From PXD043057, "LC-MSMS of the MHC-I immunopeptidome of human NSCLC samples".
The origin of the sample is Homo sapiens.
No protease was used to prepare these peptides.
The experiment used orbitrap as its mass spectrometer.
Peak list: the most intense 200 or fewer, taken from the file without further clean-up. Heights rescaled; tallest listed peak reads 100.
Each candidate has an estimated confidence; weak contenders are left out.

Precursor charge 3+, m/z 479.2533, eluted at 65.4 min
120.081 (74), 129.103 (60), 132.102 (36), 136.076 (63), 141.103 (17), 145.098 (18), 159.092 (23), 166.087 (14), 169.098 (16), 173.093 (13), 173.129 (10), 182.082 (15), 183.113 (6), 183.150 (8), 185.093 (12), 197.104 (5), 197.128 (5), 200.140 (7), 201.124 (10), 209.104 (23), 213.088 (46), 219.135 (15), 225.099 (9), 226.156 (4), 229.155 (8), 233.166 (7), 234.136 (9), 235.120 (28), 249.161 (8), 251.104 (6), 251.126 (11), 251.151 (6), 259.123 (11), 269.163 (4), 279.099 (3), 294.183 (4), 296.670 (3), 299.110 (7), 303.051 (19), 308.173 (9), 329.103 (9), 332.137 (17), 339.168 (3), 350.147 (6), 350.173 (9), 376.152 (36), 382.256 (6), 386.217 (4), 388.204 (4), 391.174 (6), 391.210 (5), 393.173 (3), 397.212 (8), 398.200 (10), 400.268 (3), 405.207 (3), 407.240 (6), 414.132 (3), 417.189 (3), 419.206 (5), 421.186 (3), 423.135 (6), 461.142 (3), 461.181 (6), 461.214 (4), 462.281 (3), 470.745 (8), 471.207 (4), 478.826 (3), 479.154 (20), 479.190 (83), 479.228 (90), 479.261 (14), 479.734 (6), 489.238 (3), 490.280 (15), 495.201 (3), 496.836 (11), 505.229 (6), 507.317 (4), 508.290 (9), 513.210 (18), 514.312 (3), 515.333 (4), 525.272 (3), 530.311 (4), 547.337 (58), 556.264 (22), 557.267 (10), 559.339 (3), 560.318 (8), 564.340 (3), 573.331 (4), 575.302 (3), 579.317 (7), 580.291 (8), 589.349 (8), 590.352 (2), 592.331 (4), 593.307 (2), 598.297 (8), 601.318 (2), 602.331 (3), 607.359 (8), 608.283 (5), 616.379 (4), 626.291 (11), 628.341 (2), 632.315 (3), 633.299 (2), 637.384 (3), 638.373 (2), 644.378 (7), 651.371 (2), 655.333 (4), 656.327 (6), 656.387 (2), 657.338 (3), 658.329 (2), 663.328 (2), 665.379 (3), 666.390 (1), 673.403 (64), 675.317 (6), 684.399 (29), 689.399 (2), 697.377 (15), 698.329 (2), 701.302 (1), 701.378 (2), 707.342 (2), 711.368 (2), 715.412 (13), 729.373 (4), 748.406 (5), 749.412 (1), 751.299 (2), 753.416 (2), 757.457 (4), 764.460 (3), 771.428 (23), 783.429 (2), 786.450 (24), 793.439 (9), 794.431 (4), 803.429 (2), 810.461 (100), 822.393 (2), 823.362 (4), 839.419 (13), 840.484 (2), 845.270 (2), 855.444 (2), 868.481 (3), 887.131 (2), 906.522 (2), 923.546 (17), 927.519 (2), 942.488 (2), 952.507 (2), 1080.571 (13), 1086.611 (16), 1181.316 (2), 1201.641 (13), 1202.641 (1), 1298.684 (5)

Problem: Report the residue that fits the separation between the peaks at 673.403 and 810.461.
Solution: Subtraction gives 137.058, which matches the residue mass of histidine (H) (137.059).

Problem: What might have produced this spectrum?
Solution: HPDYIHGRLQSL (prob. 0.99)

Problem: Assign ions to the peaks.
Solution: 810.461 -> y7; 673.403 -> y6; 136.076 -> Y immonium; 376.152 -> PDY internal; 132.102 -> y1; 235.120 -> b2; 513.210 -> b4; 923.546 -> y8; 332.137 -> b3-H2O; 1086.611 -> y9; 219.135 -> y2; 1201.641 -> y10; 626.291 -> b5; 201.124 -> y2-H2O; 793.439 -> y7-NH3; 308.173 -> IHG internal; 598.297 -> a5; 350.147 -> b3; 1298.684 -> y11; 608.283 -> b5-H2O; 616.379 -> y5; 489.238 -> PDYI internal; 495.201 -> b4-H2O; 462.281 -> y8^2+; 906.522 -> y8-NH3; 601.318 -> y10^2+; 1202.641 -> y10 M+1

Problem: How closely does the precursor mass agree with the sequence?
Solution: The computed m/z is 479.2529; the error is therefore +0.9 ppm.